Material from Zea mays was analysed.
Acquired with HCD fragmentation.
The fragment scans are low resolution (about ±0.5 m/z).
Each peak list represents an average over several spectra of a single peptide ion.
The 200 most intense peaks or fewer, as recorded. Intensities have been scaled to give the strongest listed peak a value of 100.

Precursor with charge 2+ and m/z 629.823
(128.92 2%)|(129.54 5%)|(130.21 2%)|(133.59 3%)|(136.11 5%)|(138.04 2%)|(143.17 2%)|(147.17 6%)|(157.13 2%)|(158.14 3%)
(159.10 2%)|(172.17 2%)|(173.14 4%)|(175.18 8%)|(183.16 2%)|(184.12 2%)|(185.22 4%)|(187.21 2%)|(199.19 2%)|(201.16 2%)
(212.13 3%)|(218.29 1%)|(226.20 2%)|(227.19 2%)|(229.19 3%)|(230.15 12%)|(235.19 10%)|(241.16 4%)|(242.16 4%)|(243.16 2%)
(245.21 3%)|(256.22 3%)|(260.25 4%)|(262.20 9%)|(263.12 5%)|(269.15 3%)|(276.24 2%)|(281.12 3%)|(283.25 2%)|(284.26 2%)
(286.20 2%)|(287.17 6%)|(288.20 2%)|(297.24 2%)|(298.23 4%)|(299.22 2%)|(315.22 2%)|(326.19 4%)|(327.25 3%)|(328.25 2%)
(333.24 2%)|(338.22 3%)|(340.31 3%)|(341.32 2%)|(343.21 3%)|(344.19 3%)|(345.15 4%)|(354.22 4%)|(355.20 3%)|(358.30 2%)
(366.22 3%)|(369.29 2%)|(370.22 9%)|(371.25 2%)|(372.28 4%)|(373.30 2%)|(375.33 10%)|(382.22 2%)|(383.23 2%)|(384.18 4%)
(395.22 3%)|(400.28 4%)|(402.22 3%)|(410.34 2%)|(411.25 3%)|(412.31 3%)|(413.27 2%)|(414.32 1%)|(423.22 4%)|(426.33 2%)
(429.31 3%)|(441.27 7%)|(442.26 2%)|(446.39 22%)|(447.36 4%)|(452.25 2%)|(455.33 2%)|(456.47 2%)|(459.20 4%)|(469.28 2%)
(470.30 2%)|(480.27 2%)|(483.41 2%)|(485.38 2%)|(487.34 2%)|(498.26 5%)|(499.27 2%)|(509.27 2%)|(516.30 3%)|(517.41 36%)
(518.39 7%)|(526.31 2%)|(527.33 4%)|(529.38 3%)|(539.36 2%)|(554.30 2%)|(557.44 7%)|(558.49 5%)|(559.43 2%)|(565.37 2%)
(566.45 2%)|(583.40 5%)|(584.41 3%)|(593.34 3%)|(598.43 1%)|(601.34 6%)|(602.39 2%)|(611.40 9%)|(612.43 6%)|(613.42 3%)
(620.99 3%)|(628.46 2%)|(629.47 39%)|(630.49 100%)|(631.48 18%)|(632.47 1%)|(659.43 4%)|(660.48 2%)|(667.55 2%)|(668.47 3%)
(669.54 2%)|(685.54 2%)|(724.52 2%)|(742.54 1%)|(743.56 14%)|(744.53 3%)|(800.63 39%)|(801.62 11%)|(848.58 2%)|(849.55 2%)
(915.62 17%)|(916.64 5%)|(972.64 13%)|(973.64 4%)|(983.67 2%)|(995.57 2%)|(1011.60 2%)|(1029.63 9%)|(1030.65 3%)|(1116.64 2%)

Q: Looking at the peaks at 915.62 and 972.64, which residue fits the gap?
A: Difference 57.02, in line with glycine (G) (residue mass 57.02).

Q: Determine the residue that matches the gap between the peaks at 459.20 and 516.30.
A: Delta = 57.10; match: glycine (G) (residue mass 57.02).

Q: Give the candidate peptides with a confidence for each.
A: GGDGGDGILAALSR, very high, 99%

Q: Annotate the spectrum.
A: y(1)-NH3 at 158.14 | y(1) at 175.18 | b(3)-H2O at 212.13 | b(3) at 230.15 | y(2)-NH3 at 245.21 | y(2) at 262.20 | b(4)-H2O at 269.15 | b(4) at 287.17 | b(5)-H2O at 326.19 | b(5) at 344.19 | y(3)-NH3 at 358.30 | y(7)^2 at 372.28 | y(3) at 375.33 | y(4)-NH3 at 429.31 | b(6)-H2O at 441.27 | b(6)-H2O M+1 at 442.26 | y(4) at 446.39 | y(4) M+1 at 447.36 | b(6) at 459.20 | b(7)-H2O at 498.26 | b(7)-H2O M+1 at 499.27 | b(7) at 516.30 | y(5) at 517.41 | y(5) M+1 at 518.39 | b(8)-H2O at 611.40 | y(7) at 743.56 | y(7) M+1 at 744.53 | y(8) at 800.63 | y(8) M+1 at 801.62 | y(9) at 915.62 | y(9) M+1 at 916.64 | y(10) at 972.64 | y(10) M+1 at 973.64 | y(11)-H2O at 1011.60 | y(11) at 1029.63 | y(11) M+1 at 1030.65

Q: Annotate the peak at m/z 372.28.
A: mz=372.28; ion=y(7)^2; description=the last 7 residues (ILAALSR), charge 2+

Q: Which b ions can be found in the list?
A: b3, b4, b5, b6 and b7.